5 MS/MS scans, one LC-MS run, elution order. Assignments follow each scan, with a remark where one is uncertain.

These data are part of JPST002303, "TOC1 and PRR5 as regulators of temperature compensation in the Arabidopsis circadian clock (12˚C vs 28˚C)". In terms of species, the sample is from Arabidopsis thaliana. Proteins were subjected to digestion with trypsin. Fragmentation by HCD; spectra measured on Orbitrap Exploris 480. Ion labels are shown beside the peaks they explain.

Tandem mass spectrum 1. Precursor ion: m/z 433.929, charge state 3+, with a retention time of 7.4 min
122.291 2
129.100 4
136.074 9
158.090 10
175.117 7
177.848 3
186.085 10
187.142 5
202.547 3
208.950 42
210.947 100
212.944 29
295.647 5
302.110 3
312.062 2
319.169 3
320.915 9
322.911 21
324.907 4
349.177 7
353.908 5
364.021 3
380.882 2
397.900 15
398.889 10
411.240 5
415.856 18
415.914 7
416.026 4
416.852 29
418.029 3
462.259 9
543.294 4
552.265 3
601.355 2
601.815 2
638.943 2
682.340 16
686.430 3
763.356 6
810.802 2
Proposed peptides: no peptide assigned
Precursor neutral mass: 1298.765 Da

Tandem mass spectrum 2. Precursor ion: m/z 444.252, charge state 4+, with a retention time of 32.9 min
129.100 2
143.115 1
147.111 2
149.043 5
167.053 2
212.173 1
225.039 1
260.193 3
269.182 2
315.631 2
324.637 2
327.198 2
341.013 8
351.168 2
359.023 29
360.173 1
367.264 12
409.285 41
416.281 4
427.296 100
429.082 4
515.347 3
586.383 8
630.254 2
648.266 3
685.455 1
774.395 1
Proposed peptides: not identified
Precursor neutral mass: 1772.979 Da

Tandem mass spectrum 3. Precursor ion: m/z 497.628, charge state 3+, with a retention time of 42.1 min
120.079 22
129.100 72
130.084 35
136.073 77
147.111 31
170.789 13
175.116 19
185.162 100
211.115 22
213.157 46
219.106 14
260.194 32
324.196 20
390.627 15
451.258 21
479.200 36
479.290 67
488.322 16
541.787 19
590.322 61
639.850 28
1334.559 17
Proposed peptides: unknown
Precursor neutral mass: 1489.862 Da

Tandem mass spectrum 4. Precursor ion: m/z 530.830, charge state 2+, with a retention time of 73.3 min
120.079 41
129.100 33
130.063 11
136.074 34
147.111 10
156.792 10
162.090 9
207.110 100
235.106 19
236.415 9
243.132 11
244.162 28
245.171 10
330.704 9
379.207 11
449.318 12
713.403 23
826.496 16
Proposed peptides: no peptide assigned
Precursor neutral mass: 1059.645 Da

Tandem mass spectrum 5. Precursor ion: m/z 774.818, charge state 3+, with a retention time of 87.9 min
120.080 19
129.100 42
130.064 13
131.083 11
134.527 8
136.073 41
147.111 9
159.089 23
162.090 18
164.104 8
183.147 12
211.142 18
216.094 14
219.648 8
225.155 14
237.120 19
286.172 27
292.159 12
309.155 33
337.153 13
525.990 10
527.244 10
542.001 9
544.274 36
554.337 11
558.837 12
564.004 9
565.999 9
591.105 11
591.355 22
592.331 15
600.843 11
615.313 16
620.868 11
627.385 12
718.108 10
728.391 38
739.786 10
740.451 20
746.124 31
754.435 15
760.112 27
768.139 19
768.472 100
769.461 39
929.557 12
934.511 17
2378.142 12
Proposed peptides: none found
Precursor neutral mass: 2321.432 Da